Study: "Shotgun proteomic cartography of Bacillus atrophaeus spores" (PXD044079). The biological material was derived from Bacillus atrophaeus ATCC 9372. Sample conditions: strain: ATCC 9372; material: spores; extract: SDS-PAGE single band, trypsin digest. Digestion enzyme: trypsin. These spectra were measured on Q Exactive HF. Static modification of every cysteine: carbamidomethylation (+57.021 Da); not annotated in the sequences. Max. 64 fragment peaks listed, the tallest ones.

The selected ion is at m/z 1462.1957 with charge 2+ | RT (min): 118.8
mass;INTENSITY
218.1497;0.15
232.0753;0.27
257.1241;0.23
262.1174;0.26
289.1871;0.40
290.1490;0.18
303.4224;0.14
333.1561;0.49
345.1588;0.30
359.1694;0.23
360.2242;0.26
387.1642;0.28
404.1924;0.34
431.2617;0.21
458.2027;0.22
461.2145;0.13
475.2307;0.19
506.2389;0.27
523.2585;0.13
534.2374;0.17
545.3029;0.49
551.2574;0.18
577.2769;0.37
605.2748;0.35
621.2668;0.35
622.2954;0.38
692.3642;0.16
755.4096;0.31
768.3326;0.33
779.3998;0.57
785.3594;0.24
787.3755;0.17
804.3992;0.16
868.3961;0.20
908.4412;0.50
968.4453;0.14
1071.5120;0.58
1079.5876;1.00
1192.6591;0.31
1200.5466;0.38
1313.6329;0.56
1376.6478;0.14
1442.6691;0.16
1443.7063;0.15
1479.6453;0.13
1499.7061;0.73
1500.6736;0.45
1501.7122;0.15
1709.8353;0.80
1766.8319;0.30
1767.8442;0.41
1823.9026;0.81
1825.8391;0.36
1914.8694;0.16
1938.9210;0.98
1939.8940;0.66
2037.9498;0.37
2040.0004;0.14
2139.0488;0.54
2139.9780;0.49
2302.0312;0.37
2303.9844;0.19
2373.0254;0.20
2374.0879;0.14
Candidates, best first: {"FNAAFAYTVDGGPLGELEYESFNAAAAK": "98%"}
Modified residues: none; Calculated monoisotopic mass: 2922.3712 Da; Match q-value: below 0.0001; From protein: Peptidase T (pepT, A0ABM5M2F4); Location: 190-217; Organism: Bacillus atrophaeus; Measured neutral mass: 2922.377 Da
Marked peaks:
  218.1497 y2+
  289.1871 y3+
  360.2242 y4+
  431.2617 y5+
  545.3029 y6+
  692.3642 y7+
  779.3998 y8+
  908.4412 y9+
  1071.5120 y10+
  1200.5466 y11+
  1313.6329 y12+
  1442.6691 y13+
  1499.7061 y14+
  1709.8353 y16+
  1766.8319 y17+
  1823.9026 y18+
  1938.9210 y19+
  2037.9498 y20+
  2139.0488 y21+
  262.1174 b2+
  333.1561 b3+
  404.1924 b4+
  551.2574 b5+
  622.2954 b6+
  785.3594 b7+
  387.1642 b4-NH3+
  534.2374 b5-NH3+
  605.2748 b6-NH3+
  768.3326 b7-NH3+
  868.3961 b8-H2O+
  968.4453 b9-NH3+
  257.1241 int(NAA)
  290.1490 int(AAF)
  1767.8442 y17+ isotope